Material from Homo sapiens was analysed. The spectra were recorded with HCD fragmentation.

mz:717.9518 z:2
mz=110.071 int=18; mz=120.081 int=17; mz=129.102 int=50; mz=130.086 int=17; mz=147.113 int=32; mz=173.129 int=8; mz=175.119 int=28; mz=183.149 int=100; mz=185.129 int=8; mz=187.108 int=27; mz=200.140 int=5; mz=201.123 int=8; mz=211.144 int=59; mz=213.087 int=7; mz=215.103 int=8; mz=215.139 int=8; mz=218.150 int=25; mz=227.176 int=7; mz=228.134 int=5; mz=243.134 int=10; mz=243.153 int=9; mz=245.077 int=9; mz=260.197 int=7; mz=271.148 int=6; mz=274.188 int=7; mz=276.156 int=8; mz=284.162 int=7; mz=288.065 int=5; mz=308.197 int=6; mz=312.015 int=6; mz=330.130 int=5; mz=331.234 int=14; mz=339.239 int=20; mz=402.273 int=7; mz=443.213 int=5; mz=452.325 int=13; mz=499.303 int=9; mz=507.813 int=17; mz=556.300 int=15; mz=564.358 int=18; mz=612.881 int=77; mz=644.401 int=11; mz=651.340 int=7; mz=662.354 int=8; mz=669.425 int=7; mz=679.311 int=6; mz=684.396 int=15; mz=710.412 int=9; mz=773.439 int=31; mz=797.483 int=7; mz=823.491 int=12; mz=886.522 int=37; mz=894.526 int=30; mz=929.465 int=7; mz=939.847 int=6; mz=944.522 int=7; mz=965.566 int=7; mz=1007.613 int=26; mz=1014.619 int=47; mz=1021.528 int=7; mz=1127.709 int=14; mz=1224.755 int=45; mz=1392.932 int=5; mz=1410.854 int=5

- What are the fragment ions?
  - y1, 147.113
- y2, 218.150
- y3, 331.234
- y4, 402.273
- y6, 644.401
- y7, 773.439
- y8, 886.522
- y9, 1014.619
- y9^2, 507.813
- y10, 1127.709
- y10^2, 564.358
- y11, 1224.755
- y11^2, 612.881
- y12^2, 669.425
- b2, 211.144
- b3, 308.197
- y1-18, 129.102
- y1-17, 130.086
- y2-18, 200.140
- y2-17, 201.123
- y9-17^2, 499.303
- a2, 183.149
- LA internal, 185.129
- IE-28 internal, 215.139
- IE internal, 243.134
- PLK internal, 339.239
- EELA internal, 443.213
- LPLK internal, 452.325
- PLKIEE internal, 710.412

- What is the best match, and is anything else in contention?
  PLPLKIEELALAK - secure

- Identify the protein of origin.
  Apoptotic chromatin condensation inducer in the nucleus (ACIN1, Q9UKV3), residues 528 to 540.

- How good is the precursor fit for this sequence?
  m/z calculated: 717.9502. Resulting error: +2.3 ppm.